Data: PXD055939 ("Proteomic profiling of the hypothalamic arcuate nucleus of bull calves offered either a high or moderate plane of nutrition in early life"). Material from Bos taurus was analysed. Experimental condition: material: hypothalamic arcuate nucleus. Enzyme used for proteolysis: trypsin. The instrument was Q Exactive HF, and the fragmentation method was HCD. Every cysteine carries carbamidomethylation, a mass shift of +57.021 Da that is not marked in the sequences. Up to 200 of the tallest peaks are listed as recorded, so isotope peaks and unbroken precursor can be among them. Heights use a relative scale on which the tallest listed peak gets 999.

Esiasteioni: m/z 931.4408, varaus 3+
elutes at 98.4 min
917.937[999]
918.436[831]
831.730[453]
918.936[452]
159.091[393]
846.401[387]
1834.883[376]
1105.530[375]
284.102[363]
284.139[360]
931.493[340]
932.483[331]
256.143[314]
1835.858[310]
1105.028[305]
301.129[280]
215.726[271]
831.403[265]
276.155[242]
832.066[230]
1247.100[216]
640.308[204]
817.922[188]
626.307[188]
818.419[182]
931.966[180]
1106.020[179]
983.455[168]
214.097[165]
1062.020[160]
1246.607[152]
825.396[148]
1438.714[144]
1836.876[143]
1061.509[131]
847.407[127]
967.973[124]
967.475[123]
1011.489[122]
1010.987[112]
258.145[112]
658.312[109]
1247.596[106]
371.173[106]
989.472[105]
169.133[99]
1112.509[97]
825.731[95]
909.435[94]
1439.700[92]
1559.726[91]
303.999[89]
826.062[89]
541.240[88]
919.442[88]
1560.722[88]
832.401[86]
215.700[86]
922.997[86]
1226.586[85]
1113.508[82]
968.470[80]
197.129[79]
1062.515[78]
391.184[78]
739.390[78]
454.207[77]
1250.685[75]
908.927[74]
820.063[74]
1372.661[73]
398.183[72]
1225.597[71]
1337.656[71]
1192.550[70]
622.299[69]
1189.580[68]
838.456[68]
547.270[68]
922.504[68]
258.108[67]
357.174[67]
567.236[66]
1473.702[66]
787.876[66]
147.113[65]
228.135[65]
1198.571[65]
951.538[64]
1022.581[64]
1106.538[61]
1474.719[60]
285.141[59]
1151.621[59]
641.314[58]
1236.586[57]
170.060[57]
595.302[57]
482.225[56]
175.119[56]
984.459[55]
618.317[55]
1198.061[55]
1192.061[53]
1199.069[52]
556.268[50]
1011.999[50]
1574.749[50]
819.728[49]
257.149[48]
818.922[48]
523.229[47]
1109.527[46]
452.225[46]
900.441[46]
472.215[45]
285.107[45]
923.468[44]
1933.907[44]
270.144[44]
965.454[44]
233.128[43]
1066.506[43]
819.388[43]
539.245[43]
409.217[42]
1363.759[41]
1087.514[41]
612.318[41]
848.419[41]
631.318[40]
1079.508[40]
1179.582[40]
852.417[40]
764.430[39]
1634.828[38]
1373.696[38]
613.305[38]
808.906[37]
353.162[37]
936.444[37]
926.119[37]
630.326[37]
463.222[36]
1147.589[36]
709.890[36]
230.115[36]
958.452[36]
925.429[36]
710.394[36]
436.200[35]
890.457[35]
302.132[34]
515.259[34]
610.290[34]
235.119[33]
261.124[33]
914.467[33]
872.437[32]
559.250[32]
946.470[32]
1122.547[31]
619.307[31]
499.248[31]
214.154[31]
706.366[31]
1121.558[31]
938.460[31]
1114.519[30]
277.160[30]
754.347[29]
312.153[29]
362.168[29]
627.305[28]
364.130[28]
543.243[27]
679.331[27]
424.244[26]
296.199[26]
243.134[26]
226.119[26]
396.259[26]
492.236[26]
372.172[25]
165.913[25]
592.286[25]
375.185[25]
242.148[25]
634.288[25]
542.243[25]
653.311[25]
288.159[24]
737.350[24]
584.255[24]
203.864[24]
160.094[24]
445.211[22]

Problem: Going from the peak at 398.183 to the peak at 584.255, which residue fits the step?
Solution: Gap of 186.072 observed, consistent with residue mass 186.079 for tryptophan (W).

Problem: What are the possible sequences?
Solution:
1) WNPWSTSVPYTTFIEHPMAGVDEK - very high

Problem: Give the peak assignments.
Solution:
m/z 147.113: y1
m/z 159.091: Imm-W
m/z 160.094: Imm-W iso1
m/z 169.133: int(VP-CO)
m/z 197.129: int(VP)
m/z 228.135: int(AGV)
m/z 233.128: int(PY-CO)
m/z 235.119: int(HP)
m/z 243.134: int(IE)
m/z 256.143: int(PW-CO)
m/z 257.149: int(PW-CO) iso1
m/z 258.145: y2-H2O
m/z 261.124: int(PY)
m/z 276.155: y2
m/z 277.160: y2 iso1
m/z 284.102: b2-NH3
m/z 284.139: int(PW)
m/z 285.107: b2-NH3 iso1
m/z 285.141: int(PW) iso1
m/z 301.129: b2
m/z 302.132: b2 iso1
m/z 353.162: int(PWS-H2O)
m/z 362.168: int(PYT)
m/z 371.173: int(PWS)
m/z 372.172: int(PWS) iso1
m/z 375.185: y7 2+
m/z 391.184: y3
m/z 398.183: b3
m/z 463.222: int(PYTT)
m/z 472.215: int(PWST)
m/z 492.236: y9 2+
m/z 547.270: y5
m/z 556.268: a4
m/z 559.250: int(PWSTS)
m/z 567.236: b4-NH3
m/z 584.255: b4
m/z 610.290: int(PYTTF)
m/z 613.305: y11 2+
m/z 618.317: y6
m/z 737.350: y13 2+
m/z 787.876: y14 2+
m/z 831.403: y22 3+
m/z 831.730: y22 3+ iso1
m/z 832.066: y22 3+ iso2
m/z 832.401: y22 3+ iso3
m/z 846.401: y8
m/z 847.407: y8 iso1
m/z 908.927: y16-H2O 2+
m/z 909.435: y16-NH3 2+
m/z 917.937: y16 2+
m/z 918.436: y16 2+ iso1
m/z 918.936: y16 2+ iso2
m/z 919.442: y16 2+ iso3
m/z 925.429: prec-H2O 3+
m/z 958.452: b8
m/z 965.454: y9-H2O
m/z 967.475: y17 2+
m/z 967.973: y17 2+ iso1
m/z 968.470: y17 2+ iso2
m/z 983.455: y9
m/z 984.459: y9 iso1
m/z 1010.987: y18 2+
m/z 1011.489: y18 2+ iso1
m/z 1011.999: y18 2+ iso2
m/z 1061.509: y19 2+
m/z 1062.020: y19 2+ iso1
m/z 1062.515: y19 2+ iso2
m/z 1079.508: b18-NH3 2+
m/z 1105.028: y20 2+
m/z 1105.530: y20 2+ iso1
m/z 1112.509: y10
m/z 1113.508: y10 iso1
m/z 1114.519: y10 iso2
m/z 1198.061: y21 2+
m/z 1198.571: y21 2+ iso1
m/z 1199.069: y21 2+ iso2
m/z 1225.597: y11
m/z 1246.607: y22 2+
m/z 1247.100: y22 2+ iso1
m/z 1247.596: y22 2+ iso2
m/z 1372.661: y12
m/z 1473.702: y13
m/z 1574.749: y14
m/z 1834.883: y16
m/z 1933.907: y17